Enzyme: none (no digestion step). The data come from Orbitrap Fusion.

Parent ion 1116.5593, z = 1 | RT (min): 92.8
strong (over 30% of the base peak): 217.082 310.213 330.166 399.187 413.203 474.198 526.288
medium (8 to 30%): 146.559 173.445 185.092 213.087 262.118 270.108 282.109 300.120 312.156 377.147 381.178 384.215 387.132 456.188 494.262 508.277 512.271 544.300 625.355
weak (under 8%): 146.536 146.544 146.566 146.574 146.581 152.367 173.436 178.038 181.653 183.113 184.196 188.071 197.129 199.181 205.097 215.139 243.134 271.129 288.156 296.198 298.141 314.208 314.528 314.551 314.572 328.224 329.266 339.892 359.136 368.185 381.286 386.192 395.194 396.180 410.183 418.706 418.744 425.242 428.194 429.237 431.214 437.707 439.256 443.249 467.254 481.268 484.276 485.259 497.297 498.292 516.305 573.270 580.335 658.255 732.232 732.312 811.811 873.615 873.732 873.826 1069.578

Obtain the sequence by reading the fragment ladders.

The precursor ion at m/z 1116.5593 carries charge 1+, so its neutral mass is 1115.552 Da.

y ladder from the C-terminus, baseline water + proton = 19.018:
y1 205.097: +186.079 = W
y2 262.118: +57.021 = G
y3 377.147: +115.029 = D
y4 474.198: +97.051 = P
y5 573.270: +99.072 = V
Last y ion to whole peptide (MH+): 543.29 = a stretch of undetermined residues

Starting from a proton (1.007), the b series reads from the N-terminus:
b2 217.082: +216.075 = possibly C + L/I, or D + T, or E + S
b3 330.166: +113.084 = L/I
b4 443.249: +113.083 = L/I
b5 544.300: +101.051 = T

Sequence with mass gaps: [gap 216.075]LLTVPDGW. Mass does not tell L from I, so L stands for either.

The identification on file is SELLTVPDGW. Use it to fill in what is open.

- SE: calculated 216.075, observed 216.075
Its calculated mass is 1115.550 Da, and the precursor gives 1115.552.

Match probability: 99%
Peak assignments:
y4: 474.198
b3: 330.166
int. TVPD: 413.203
b5-H2O: 526.288
b2: 217.082
int. LLT-H2O: 310.213
y4-H2O: 456.188
int. PDG: 270.108
int. VPD: 312.156
y2: 262.118
y3: 377.147
b6-H2O: 625.355
b5: 544.300
y5: 573.270
y1: 205.097
b4: 443.249
int. LTV-H2O: 296.198
int. LLT: 328.224
a5: 516.305
y3-H2O: 359.136
int. LTV: 314.208